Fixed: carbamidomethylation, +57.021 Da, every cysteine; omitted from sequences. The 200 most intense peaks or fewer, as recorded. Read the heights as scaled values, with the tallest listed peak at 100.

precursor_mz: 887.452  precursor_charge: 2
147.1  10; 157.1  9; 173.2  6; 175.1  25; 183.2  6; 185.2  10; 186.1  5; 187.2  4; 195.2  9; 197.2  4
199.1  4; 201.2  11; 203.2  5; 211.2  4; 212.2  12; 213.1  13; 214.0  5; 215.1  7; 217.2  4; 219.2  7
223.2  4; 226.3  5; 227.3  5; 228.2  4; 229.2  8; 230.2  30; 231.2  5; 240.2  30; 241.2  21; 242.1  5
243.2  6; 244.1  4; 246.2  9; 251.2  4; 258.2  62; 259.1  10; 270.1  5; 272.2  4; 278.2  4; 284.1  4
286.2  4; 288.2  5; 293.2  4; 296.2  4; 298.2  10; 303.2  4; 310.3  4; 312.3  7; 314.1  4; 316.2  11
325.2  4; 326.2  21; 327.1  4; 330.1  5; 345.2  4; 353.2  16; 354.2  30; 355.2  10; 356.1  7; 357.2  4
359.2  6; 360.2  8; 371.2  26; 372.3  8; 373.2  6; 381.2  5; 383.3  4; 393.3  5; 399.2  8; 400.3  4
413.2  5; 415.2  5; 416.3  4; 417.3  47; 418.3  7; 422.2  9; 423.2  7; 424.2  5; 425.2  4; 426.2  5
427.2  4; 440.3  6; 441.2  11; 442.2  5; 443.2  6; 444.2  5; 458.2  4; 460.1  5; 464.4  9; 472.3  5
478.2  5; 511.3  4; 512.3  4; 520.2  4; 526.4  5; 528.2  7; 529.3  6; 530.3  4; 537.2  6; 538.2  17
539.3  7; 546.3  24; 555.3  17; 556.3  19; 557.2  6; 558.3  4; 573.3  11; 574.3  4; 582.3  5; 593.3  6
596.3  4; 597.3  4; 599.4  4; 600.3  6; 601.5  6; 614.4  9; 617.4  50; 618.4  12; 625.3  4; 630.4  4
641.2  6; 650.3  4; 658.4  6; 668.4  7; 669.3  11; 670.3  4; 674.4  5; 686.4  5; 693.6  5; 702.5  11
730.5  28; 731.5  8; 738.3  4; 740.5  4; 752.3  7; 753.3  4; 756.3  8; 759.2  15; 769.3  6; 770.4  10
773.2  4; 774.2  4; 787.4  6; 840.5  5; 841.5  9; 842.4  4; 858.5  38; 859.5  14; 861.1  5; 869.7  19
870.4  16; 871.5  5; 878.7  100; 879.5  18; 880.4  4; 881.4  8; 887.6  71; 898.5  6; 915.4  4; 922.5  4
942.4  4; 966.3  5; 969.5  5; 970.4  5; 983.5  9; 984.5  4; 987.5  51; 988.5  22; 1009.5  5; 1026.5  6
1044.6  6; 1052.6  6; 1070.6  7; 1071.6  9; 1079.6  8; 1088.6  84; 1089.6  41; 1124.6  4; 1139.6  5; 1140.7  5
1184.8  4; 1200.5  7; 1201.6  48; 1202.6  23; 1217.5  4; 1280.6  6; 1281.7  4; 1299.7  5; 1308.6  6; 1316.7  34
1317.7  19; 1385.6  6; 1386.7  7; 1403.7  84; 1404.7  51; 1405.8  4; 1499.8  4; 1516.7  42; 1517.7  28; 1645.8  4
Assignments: 175.1 [y1] | 303.2 [y2] | 360.2 [y3] | 417.3 [y4] | 546.3 [y5] | 617.4 [y6] | 730.5 [y7] | 858.5 [y8] | 987.5 [y9] | 1088.6 [y10] | 1201.6 [y11] | 1316.7 [y12] | 1403.7 [y13] | 702.5 [y13^2+] | 1516.7 [y14] | 759.2 [y14^2+] | 1645.8 [y15] | 258.2 [b2] | 371.2 [b3] | 458.2 [b4] | 573.3 [b5] | 686.4 [b6] | 787.4 [b7] | 1044.6 [b9] | 157.1 [y1-H2O] | 286.2 [y2-NH3] | 399.2 [y4-H2O] | 599.4 [y6-H2O] | 600.3 [y6-NH3] | 840.5 [y8-H2O] | 841.5 [y8-NH3] | 969.5 [y9-H2O] | 1070.6 [y10-H2O] | 1071.6 [y10-NH3] | 1299.7 [y12-NH3] | 1499.8 [y14-NH3] | 353.2 [b3-H2O] | 354.2 [b3-NH3] | 440.3 [b4-H2O] | 441.2 [b4-NH3] | 555.3 [b5-H2O] | 556.3 [b5-NH3] | 668.4 [b6-H2O] | 669.3 [b6-NH3] | 769.3 [b7-H2O] | 770.4 [b7-NH3] | 898.5 [b8-H2O] | 1026.5 [b9-H2O] | 1139.6 [b10-H2O] | 230.2 [a2] | 658.4 [a6] | 878.7 [p-H2O^2+] | 355.2 [b3-NH3 13C] | 372.3 [b3 13C] | 418.3 [y4 13C] | 557.2 [b5-NH3 13C] | 574.3 [b5 13C] | 618.4 [y6 13C] | 670.3 [b6-NH3 13C] | 731.5 [y7 13C] | 842.4 [y8-NH3 13C] | 859.5 [y8 13C] | 988.5 [y9 13C] | 1089.6 [y10 13C] | 1140.7 [b10-H2O 13C] | 1202.6 [y11 13C] | 1317.7 [y12 13C] | 1404.7 [y13 13C] | 1517.7 [y14 13C]
Leading candidate: QEISDLTEQIAEGGKR
Confidence: 99%
Lower-ranked matches: none
Elemental formula: C73H124N22O29
Monoisotopic mass: 1772.8905 Da
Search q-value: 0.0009
Specificity: one end was not made by the enzyme
Order not fixed by the main ion series: none

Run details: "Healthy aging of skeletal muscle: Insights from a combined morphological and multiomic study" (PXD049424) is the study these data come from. The sample analysed here came from Homo sapiens. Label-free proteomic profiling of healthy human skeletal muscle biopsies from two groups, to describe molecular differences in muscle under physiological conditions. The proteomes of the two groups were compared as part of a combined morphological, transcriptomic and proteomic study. Sample details: material: skeletal muscle biopsy; clinical group: healthy (no neuromuscular disorder); extract: whole tissue protein lysate, tryptic digest. Protein digestion was performed with trypsin. Spectra were recorded on Orbitrap Fusion Lumos using HCD fragmentation. Fragment tolerance: 0.5 m/z.